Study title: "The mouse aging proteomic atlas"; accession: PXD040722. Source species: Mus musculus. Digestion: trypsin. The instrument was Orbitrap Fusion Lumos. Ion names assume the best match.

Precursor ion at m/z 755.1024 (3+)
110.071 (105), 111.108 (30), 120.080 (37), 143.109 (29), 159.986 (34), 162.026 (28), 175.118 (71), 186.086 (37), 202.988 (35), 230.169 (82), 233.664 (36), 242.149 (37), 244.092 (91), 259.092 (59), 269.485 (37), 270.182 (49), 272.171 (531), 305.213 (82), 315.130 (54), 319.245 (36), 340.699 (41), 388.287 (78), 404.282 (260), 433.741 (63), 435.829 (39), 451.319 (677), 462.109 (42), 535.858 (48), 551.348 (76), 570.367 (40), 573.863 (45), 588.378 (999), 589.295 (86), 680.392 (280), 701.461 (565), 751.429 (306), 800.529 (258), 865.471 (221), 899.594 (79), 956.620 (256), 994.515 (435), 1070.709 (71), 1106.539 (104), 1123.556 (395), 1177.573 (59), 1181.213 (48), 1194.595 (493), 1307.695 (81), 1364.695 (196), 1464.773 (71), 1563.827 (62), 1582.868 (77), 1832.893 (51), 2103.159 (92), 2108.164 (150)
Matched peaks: 110.07 = immonium H; 120.08 = immonium F; 186.09 = int(AN); 242.15 = int(ALG); 244.09 = int(NE); 259.09 = int(EE); 270.18 = int(LGV); 305.21 = intact tag; 315.13 = int(EAN); 404.28 = b1; 451.32 = y1; 551.35 = b2; 570.37 = y2-H2O; 588.38 = y2; 680.39 = b3; 701.46 = y3; 751.43 = b4; 800.53 = y4; 865.47 = b5; 899.59 = y5; 956.62 = y6; 994.52 = b6; 1106.54 = b7-NH3; 1123.56 = b7; 1177.57 = b8-NH3; 1194.60 = b8; 1364.70 = b10
Shortlist:
1) [+304.2071]-VFEANEEALGVVLHK[+304.2071] (99%)
Molecular formula: C91[13C]14H169N21[15N]4O29 | Calculated mass: 2262.2869 Da | Share of listed intensity explained: 75% | Backbone bonds with an ion: 14 of 14 | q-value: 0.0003 | Species: Mus musculus | Observed mass: 2262.285 Da | Order not shown by the fragments: none